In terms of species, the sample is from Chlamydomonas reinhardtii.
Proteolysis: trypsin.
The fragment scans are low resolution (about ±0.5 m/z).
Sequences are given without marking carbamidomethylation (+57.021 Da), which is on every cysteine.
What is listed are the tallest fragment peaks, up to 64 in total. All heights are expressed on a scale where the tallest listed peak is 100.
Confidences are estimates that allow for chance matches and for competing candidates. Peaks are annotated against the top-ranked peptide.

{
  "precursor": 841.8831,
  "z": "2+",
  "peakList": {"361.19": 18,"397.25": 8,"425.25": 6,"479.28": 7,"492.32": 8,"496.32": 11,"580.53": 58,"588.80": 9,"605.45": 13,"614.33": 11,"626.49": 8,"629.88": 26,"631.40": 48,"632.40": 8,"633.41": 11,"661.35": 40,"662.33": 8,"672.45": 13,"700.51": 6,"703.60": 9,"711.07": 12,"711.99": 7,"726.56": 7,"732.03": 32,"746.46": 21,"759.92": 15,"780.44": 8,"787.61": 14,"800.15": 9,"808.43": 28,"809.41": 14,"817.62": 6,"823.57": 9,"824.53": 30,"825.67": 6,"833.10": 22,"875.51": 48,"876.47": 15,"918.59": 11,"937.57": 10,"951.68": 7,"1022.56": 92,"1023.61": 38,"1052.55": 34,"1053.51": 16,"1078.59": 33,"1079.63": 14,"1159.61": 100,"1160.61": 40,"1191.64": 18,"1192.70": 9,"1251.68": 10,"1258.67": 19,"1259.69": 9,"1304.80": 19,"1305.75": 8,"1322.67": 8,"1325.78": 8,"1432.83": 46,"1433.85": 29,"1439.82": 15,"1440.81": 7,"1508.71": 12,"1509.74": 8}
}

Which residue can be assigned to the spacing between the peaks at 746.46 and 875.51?
Taking the difference yields 129.05, in agreement with glutamate (E), residue mass 129.04.

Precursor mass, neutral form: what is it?
1681.752 Da, found by subtracting 1.00728 from the m/z and multiplying the difference by 2.

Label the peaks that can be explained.
361.19 is y3 +ADR; 631.40 is y6 +QAA; 746.46 is y7 +D; 875.51 is y8 +E; 1022.56 is y9 +F; 1159.61 is y10 +H; 580.53 is y10++; 1258.67 is y11 +V; 629.88 is y11++; 703.60 is y12++ +F; 732.03 is y13++ +G; 425.25 is b4; 661.35 is b6 +VH; 808.43 is b7 +F; 937.57 is b8 +E; 1052.55 is b9 +D; 1251.68 is b11 +QA; 626.49 is b11++; 1322.67 is b12 +A; 1508.71 is b14 +AD; 614.33 is y6-NH3; 397.25 is a4; 496.32 is a5; 633.41 is a6; 780.44 is a7; 833.10 is precursor-H2O++; 632.40 is y6 isotope; 662.33 is b6 isotope; 809.41 is b7 isotope; 876.47 is y8 isotope; 1023.61 is y9 isotope; 1053.51 is b9 isotope; 1160.61 is y10 isotope; 1259.69 is y11 isotope; 1509.74 is b14 isotope

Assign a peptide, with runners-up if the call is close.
{"GYGFVHFEDQAAADR": "secure"}

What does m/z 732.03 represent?
m/z 732.03 is identified as y13++, representing the last 13 residues (GFVHFEDQAAADR), charge 2+.

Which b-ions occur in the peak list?
b4, b6, b7, b8, b9, b11, b12 and b14.

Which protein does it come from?
Polyadenylate-binding protein (CHLRE_01g039300v5, A0A2K3E7A5), residues 155 to 169 (not unique: other genes encoding it, 1).

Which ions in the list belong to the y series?
y3, y6, y7, y8, y9, y10, y11, y12 and y13.